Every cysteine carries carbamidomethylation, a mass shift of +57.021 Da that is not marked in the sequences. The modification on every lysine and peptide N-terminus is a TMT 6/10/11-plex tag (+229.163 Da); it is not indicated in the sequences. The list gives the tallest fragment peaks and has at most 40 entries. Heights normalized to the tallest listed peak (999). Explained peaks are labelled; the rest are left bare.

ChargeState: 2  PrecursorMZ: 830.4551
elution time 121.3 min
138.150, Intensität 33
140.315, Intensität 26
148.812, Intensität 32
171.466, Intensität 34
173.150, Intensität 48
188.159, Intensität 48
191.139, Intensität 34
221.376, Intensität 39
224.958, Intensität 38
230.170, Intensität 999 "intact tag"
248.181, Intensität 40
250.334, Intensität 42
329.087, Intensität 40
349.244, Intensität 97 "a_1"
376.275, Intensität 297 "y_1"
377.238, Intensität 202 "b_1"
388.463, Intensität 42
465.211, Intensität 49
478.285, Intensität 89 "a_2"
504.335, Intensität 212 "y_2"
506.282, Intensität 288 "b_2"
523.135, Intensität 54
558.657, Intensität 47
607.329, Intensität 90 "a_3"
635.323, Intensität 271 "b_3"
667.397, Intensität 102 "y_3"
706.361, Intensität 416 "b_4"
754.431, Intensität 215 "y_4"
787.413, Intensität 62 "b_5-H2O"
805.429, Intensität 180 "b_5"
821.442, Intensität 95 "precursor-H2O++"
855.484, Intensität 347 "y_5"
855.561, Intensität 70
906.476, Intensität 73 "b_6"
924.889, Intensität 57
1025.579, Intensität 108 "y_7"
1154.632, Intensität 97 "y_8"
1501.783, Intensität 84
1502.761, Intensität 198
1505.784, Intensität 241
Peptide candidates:
* FEEAVTSYQK (prob. 0.99)
Modifications: only the fixed ones
Chemical formula: C70[13C]8H120N14[15N]2O23
Calculated monoisotopic mass: 1658.8921 Da
Precursor error: +2.1 ppm
Explained intensity: 77%
Backbone bonds with an ion: 9 of 9
Protein: Small glutamine-rich tetratricopeptide repeat-containing protein beta (SGTB, Q96EQ0)
Organism: Homo sapiens
Order not fixed by the main ion series: none

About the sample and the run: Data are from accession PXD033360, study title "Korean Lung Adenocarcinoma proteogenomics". In terms of species, the sample is from Homo sapiens. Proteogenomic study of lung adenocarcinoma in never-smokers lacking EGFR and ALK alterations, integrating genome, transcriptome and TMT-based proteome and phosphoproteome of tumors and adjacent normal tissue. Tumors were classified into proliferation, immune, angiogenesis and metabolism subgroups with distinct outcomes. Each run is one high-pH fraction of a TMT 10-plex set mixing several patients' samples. Recorded for this sample: material: lung tissue; clinical group: never-smoker lung adenocarcinoma without EGFR or ALK alteration; extract: tryptic peptides, high-pH reversed-phase fraction, global proteome; fraction: 12. Digestion protease: trypsin. The spectra come from Q Exactive, and fragmentation was by HCD.